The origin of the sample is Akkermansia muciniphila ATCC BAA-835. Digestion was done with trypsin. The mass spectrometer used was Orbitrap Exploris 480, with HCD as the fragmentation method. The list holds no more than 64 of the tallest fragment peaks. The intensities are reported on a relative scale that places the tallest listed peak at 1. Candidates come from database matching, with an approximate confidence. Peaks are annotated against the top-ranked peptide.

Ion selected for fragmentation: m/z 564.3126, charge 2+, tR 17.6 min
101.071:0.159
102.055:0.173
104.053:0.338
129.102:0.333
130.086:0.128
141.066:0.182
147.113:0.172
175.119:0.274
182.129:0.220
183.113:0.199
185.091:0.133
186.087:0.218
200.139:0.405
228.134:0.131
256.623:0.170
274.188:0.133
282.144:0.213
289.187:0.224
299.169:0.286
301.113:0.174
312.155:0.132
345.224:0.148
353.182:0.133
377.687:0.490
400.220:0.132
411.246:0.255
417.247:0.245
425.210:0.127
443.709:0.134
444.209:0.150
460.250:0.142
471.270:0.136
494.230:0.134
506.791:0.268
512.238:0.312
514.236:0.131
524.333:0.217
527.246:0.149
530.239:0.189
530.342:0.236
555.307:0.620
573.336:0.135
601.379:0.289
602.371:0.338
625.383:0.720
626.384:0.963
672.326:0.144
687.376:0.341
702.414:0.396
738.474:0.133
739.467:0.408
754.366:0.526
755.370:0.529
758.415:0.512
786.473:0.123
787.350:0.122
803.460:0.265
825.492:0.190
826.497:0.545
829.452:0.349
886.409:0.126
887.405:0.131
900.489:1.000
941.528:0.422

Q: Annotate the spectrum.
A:
  175.12 y(1) +R
  345.22 y(3) +VA
  460.25 y(4) +D
  573.34 y(5) +L
  687.38 y(6) +N
  758.42 y(7) +A
  829.45 y(8) +A
  900.49 y(9) +A
  228.13 b(2) +QV
  299.17 b(3) +A
  282.14 b(3)-17
  353.18 b(4)-17
  101.07 a(1)
  200.14 a(2)
  555.31 p-18(2+)

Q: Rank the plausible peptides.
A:
1) QVAAANLDVAR	99%
Probable co-eluting peptide: MRHSLEMTTAIQAAK (3+), giving y(1) 147.11, y(3) 289.19, y(4) 417.25, b(3) 425.21, b(4) 512.24, y(7) 702.41, b(6) 754.37, y(8) 803.46